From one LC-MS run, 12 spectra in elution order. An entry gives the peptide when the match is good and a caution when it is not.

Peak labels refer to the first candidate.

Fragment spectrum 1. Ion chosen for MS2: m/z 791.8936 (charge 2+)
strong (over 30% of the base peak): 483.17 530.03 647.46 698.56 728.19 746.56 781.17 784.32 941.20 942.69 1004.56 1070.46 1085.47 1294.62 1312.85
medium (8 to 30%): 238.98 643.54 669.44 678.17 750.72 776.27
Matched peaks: none made
Best candidate: unassigned

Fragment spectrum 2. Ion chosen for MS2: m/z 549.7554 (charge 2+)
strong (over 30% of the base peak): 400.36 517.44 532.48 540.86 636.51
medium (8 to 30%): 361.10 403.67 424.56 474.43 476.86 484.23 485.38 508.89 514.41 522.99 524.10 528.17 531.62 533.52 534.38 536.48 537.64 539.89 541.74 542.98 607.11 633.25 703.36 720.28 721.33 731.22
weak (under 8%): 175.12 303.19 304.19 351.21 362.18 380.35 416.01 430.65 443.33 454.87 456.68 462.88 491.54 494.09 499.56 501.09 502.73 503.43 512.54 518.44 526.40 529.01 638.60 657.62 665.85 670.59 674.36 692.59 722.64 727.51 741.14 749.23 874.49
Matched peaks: none made
Best candidate: unidentified

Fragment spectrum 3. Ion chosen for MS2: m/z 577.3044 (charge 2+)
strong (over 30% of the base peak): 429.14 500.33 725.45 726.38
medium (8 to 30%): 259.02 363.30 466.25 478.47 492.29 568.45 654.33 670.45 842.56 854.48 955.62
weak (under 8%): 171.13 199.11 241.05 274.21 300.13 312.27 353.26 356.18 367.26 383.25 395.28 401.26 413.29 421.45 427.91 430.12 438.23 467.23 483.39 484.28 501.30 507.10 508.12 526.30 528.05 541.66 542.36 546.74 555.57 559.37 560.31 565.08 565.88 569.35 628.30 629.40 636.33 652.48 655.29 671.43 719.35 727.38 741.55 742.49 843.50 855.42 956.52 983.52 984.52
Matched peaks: 274.21 = y2 +VR; 500.33 = y4 +PE; 628.30 = y6 +GA; 725.45 = y7 +P; 363.30 = y7(2+); 854.48 = y8 +E; 427.91 = y8(2+); 983.52 = y9 +E; 492.29 = y9(2+); 171.13 = b2 +AV; 300.13 = b3 +E; 429.14 = b4 +E; 526.30 = b5 +P; 654.33 = b7 +GA; 636.33 = b7-H2O; 401.26 = a4; 568.45 = p-H2O(2+); 430.12 = b4 M+1; 501.30 = y4 M+1; 629.40 = y6 M+1; 655.29 = b7 M+1; 726.38 = y7 M+1; 855.42 = y8 M+1; 984.52 = y9 M+1
Best candidate: AVEEPGAPEVR
Estimated probability: 0.98

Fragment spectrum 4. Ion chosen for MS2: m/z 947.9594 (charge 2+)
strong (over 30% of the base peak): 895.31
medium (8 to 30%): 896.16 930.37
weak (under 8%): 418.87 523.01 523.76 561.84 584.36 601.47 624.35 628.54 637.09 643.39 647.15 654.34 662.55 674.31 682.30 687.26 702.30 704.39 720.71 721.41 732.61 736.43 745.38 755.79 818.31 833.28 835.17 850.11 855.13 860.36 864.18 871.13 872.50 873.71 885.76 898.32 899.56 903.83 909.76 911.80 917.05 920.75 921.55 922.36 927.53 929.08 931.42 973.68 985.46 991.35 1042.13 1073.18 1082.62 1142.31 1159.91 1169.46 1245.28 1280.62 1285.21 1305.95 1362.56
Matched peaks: none made
Best candidate: none found

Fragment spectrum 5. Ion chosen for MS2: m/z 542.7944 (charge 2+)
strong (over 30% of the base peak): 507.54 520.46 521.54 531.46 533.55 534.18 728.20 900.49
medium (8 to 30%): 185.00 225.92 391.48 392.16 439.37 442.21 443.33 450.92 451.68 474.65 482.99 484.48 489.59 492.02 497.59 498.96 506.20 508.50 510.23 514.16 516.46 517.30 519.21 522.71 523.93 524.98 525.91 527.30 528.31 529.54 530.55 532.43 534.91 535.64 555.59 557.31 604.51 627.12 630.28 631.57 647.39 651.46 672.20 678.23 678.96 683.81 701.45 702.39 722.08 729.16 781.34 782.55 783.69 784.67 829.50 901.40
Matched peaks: none made
Best candidate: unidentified

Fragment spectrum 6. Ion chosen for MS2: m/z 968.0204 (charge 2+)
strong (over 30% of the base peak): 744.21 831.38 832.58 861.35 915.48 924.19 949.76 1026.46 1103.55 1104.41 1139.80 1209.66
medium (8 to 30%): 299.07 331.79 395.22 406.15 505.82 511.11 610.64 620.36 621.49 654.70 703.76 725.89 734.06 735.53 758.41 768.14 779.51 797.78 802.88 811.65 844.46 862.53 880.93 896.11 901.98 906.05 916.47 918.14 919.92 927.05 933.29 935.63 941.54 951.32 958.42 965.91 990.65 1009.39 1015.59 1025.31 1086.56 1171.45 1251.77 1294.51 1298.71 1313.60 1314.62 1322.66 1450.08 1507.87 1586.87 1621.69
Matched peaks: none made
Best candidate: no peptide assigned

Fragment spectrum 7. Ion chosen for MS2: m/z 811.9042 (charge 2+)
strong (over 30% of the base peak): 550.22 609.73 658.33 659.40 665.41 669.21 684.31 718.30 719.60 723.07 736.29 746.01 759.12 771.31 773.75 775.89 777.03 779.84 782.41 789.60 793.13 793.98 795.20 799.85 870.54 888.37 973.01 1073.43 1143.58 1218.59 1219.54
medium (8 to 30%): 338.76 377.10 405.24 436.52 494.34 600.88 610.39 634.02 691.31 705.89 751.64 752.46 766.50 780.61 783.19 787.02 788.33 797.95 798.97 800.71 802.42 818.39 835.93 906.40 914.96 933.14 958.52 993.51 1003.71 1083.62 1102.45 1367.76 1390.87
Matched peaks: 550.22 = y4; 665.41 = y5 +D; 736.29 = y6 +A; 906.40 = y8 +AV; 993.51 = y9 +S; 1218.59 = y11 +PQ; 609.73 = y11(2+); 691.31 = y12(2+) +Y; 405.24 = b4; 788.33 = b8; 958.52 = b10 +VA; 1073.43 = b11 +D; 818.39 = y7-NH3; 600.88 = y11-H2O(2+); 377.10 = a4; 1219.54 = y11 M+1
Best candidate: VAAYPQSAVADPDYR
Estimated probability: 0.98

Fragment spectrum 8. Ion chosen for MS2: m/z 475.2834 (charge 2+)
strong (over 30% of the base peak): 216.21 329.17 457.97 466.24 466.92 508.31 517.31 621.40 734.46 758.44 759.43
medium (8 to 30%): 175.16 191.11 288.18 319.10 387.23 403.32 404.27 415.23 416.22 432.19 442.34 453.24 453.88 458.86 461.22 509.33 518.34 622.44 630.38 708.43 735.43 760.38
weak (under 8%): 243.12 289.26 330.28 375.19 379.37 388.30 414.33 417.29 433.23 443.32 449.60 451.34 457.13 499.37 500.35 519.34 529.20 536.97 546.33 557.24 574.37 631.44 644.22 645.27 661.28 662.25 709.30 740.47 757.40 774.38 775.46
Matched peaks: 175.16 = y1 +R; 288.18 = y2 +I; 451.34 = y3 +Y; 508.31 = y4 +G; 621.40 = y5 +I; 734.46 = y6 +I; 216.21 = b2 +SQ; 329.17 = b3 +I; 442.34 = b4 +I; 499.37 = b5 +G; 775.46 = b7 +YI; 757.40 = b7-H2O; 758.44 = b7-NH3; 414.33 = a4; 466.24 = p-H2O(2+); 443.32 = b4 M+1; 509.33 = y4 M+1; 622.44 = y5 M+1; 735.43 = y6 M+1; 759.43 = b7-NH3 M+1
Best candidate: SQIIGYIR
Estimated probability: 0.98

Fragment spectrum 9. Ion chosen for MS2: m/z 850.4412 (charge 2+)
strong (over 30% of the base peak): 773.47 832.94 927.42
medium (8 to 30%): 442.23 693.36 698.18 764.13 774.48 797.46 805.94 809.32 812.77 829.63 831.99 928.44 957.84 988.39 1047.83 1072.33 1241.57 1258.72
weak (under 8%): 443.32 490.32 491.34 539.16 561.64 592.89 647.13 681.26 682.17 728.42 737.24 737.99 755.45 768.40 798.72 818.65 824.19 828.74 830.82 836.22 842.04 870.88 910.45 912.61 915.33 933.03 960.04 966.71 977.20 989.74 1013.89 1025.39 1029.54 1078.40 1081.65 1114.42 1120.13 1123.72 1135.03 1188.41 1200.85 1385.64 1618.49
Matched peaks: 773.47 = y7; 1258.72 = y12; 442.23 = b4; 927.42 = b9; 1123.72 = b11 +PV; 755.45 = y7-H2O; 1241.57 = y12-NH3; 681.26 = b7-NH3; 910.45 = b9-NH3; 698.18 = b7 or b14(2+); 443.32 = b4 M+1; 774.48 = y7 M+1; 928.44 = b9 M+1
Best candidate: RLGDQAGNDPVLSAMR
Estimated probability: 0.80

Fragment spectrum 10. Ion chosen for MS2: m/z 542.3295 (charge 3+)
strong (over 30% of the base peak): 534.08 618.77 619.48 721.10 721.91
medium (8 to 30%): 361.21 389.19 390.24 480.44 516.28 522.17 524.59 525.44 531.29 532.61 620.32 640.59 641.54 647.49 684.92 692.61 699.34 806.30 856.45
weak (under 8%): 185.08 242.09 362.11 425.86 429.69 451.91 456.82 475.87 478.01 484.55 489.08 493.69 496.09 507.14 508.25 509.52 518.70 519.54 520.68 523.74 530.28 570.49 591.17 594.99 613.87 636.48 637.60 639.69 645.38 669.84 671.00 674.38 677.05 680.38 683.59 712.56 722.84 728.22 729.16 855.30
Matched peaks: 534.08 = y4; 692.61 = y12(2+); 721.10 = y13(2+) +G; 185.08 = b2 +LA; 242.09 = b3 +G; 525.44 = b6 +LGI; 640.59 = b7 +D; 516.28 = y4-H2O
Best candidate: LAGLGIDKSHVFVLR
Estimated probability: 0.65

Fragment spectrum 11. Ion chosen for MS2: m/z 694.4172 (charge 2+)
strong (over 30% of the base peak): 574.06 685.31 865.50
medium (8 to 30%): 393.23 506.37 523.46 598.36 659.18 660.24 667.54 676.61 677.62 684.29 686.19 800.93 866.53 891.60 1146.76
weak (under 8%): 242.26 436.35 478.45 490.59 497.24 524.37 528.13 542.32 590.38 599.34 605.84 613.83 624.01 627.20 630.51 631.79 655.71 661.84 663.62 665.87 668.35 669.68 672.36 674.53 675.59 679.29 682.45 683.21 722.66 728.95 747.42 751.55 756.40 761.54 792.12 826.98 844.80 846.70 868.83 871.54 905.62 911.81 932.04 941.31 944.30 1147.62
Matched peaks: 497.24 = y5; 598.36 = y6 +T; 865.50 = y9 +PGL; 1146.76 = y12 +PAL; 574.06 = y12(2+); 242.26 = b2 +QL; 523.46 = b5 +PAL; 891.60 = b9; 751.55 = y8-NH3; 393.23 = b4-NH3; 506.37 = b5-NH3; 660.24 = b7-NH3; 685.31 = p-H2O(2+); 524.37 = b5 M+1; 866.53 = y9 M+1; 1147.62 = y12 M+1
Best candidate: QLPALPGLTPRPGA
Estimated probability: 0.60

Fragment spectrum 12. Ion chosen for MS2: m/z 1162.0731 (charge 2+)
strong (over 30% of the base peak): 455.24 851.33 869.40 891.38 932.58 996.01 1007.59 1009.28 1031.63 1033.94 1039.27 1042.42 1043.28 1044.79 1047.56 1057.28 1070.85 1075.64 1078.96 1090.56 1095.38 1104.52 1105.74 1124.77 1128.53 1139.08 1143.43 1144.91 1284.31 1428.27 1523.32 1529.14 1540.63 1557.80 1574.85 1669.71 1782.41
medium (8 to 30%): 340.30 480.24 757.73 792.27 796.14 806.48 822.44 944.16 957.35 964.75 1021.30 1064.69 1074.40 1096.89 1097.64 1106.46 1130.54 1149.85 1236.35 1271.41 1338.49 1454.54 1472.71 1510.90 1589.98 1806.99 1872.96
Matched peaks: none made
Best candidate: no reliable match

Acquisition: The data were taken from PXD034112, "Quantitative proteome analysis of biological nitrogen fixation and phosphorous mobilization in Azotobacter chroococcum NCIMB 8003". Label-free quantitative proteomics of the free-living diazotroph Azotobacter chroococcum grown under nitrogen-fixing (diazotrophic) and/or phosphorus-mobilizing conditions. Cells were sampled at matched growth and consumption rates to compare proteome changes between conditions. The dataset was later reanalysed to test how statistical methods affect functional enrichment. Recorded for this sample: organism: Azotobacter chroococcum; strain: NCIMB 8003; material: cells. Cleaved with trypsin. Tandem mass spectra were obtained on Orbitrap Fusion by means of CID fragmentation. The fragment scans are low resolution (about ±0.5 m/z).